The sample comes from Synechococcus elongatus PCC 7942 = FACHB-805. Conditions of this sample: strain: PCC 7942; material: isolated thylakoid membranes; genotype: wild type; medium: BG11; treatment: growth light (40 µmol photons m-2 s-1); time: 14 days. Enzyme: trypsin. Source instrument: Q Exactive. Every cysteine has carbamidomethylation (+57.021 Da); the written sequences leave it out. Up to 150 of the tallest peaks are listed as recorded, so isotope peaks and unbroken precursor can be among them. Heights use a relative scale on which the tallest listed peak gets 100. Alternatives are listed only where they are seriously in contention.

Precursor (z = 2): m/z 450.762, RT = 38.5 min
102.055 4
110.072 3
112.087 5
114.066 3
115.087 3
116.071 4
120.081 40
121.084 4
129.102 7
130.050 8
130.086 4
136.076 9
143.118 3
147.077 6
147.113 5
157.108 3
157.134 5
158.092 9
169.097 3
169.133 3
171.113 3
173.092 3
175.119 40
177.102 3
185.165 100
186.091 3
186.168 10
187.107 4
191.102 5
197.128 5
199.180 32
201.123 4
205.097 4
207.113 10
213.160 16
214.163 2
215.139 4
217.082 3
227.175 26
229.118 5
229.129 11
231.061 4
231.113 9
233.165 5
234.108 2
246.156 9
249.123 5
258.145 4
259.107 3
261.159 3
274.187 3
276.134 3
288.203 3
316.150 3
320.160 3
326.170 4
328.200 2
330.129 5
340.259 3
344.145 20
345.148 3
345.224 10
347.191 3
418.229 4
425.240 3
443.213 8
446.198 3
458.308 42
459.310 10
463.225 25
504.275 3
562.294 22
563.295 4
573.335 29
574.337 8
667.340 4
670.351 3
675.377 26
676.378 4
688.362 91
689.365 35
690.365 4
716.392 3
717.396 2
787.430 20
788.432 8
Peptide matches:
1) LVDDLVAR [0.99]
Intensity explained: 58% | Measured neutral mass: 899.509 Da | Order not shown by the fragments: none
Ion assignments:
y1 175.12
y2 246.16
y3 345.22
y4 458.31
y5 573.34
y6 688.36
y7 787.43
b2 213.16
b4 443.21
y1-H2O 157.11
y1-NH3 158.09
y2-NH3 229.13
y3-NH3 328.20
y6-H2O 670.35
a2 185.17
int VA-CO 143.12
int VA 171.11
int DL-CO 201.12
int DL 229.12
int DD 231.06
int VDD 330.13
int DDL 344.15
imm R-NH3 112.09
a2 M+1 186.17
b2 M+1 214.16
int DDL M+1 345.15
y4 M+1 459.31
y5 M+1 574.34
y6 M+1 689.37
y6 M+2 690.37
y7 M+1 788.43